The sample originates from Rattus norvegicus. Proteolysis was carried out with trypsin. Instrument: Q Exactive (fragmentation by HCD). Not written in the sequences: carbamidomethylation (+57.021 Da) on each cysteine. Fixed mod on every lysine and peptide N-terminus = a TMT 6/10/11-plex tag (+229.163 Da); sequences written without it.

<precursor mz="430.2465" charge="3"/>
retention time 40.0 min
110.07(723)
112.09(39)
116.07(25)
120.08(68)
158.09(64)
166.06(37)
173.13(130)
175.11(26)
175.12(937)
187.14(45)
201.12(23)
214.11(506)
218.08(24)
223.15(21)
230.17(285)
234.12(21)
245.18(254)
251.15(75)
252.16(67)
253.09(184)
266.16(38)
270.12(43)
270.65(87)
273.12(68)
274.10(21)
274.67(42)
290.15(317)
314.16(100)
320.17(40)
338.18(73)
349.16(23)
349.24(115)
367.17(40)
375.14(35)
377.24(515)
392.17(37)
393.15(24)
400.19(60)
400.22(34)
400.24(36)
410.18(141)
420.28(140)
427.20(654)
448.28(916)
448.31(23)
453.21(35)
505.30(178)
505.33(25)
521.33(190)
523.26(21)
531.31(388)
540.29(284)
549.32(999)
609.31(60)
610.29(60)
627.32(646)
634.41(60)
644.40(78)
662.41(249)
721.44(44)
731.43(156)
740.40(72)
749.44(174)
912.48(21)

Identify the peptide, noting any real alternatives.
FATLSLHDR (confident, 99%)

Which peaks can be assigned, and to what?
{"y1": 175.12, "y2": 290.15, "y3": 427.20, "y3++": 214.11, "y4": 540.29, "y4++": 270.65, "y5": 627.32, "y5++": 314.16, "y6": 740.40, "b1": 377.24, "b2": 448.28, "b3": 549.32, "b4": 662.41, "b5": 749.44, "y1-NH3": 158.09, "y2-NH3": 273.12, "y3-NH3": 410.18, "y4-NH3": 523.26, "y5-H2O": 609.31, "y5-NH3": 610.29, "b3-H2O": 531.31, "b4-H2O": 644.40, "b5-H2O": 731.43, "a1": 349.24, "a2": 420.28, "a3": 521.33, "a4": 634.41, "a5": 721.44, "internal LS-CO": 173.13, "internal LS": 201.12, "internal LH-CO": 223.15, "internal LH": 251.15, "internal HD": 253.09, "internal SLH-H2O": 320.17, "internal SLH": 338.18, "internal SLHD": 453.21, "imm H": 110.07, "imm R-NH3": 112.09, "imm F": 120.08, "whole tag": 230.17}

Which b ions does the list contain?
b1, b2, b3, b4 and b5.